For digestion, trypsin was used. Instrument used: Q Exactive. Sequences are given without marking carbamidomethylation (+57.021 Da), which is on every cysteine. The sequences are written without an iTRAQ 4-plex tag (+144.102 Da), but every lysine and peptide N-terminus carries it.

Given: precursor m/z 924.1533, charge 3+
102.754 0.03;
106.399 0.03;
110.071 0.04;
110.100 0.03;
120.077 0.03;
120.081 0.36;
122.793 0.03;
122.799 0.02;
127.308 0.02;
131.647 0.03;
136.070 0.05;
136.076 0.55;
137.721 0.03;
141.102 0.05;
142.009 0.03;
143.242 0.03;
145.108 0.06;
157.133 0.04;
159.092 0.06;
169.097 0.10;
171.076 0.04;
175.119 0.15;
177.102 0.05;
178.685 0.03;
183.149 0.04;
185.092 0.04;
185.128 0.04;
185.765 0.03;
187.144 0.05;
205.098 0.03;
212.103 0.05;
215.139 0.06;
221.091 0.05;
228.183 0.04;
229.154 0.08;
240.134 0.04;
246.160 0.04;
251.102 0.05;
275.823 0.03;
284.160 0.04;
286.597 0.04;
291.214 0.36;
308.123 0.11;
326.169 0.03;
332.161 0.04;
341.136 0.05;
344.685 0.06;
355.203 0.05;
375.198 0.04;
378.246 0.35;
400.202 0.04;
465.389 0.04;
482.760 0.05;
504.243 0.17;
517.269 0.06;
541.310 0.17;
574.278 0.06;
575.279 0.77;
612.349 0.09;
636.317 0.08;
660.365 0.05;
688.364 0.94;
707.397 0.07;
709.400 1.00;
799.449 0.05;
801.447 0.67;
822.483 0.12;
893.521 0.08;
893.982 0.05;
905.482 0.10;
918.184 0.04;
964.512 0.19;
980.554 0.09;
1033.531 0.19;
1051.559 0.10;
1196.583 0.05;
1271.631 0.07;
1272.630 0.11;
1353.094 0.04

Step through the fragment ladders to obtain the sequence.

Precursor at m/z 924.1533 and 3+, hence neutral mass 2769.438 Da.

From a start of water plus a proton (19.018), the y ions read from the C-terminal end:
y1 291.214: +272.196 = K(+144.10)
y2 378.246: +87.032 = S
y3 541.310: +163.064 = Y
y4 612.349: +71.039 = A
y5 709.400: +97.051 = P
y6 822.483: +113.083 = L/I
y7 893.521: +71.038 = A
y8 980.554: +87.033 = S
MH+ minus the last y ion: 1789.89 = a stretch of undetermined residues

b-ion series, N-terminus onward, starting at 1.007 (a proton):
b1 246.160: +245.153 = T with the terminal +144.10
b2 375.198: +129.038 = E
b3 504.243: +129.045 = E
b4 575.279: +71.036 = A
b5 688.364: +113.085 = L/I
b6 801.447: +113.083 = L/I
b7 964.512: +163.065 = Y
b(n) 1271.631: +307.119 = a gap that may be C(+57.02) + F (this step gives no order)

From b 1271.631, y 980.554 and the neutral mass: 519.27 = a stretch of undetermined residues

So far the sequence reads TEEALLY[307.119][519.27]SALPAYSK, with masses in place of the unread parts. Mass does not tell L from I, so L stands for either.

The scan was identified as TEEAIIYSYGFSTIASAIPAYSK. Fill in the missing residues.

SYG accounts for the 307.119 gap (calc. 307.117).
FSTIA accounts for the 519.27 gap (calc. 519.269).
Peptide mass: 2769.436 Da (calculated).

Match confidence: very high
Annotated peaks:
  291.214 y_1
  378.246 y_2
  541.310 y_3
  612.349 y_4
  709.400 y_5
  355.203 y_5^2
  822.483 y_6
  893.521 y_7
  980.554 y_8
  246.160 b_1
  375.198 b_2
  504.243 b_3
  575.279 b_4
  688.364 b_5
  801.447 b_6
  964.512 b_7
  1271.631 b_10
  1033.531 b_8-H2O
  1196.583 b_9-H2O
  660.365 a_5
  141.102 int(PA-CO)
  157.133 int(AI-CO)
  169.097 int(PA)
  177.102 int(GF-CO)
  185.128 int(AI)
  187.144 int(TI-CO)
  205.098 int(GF)
  215.139 int(TI)
  221.091 int(YG)
  251.102 int(YS)
  308.123 int(SYG)
  332.161 int(PAY)
  120.081 immonium F
  136.076 immonium Y
  145.108 tag ion
  1272.630 b_10 iso1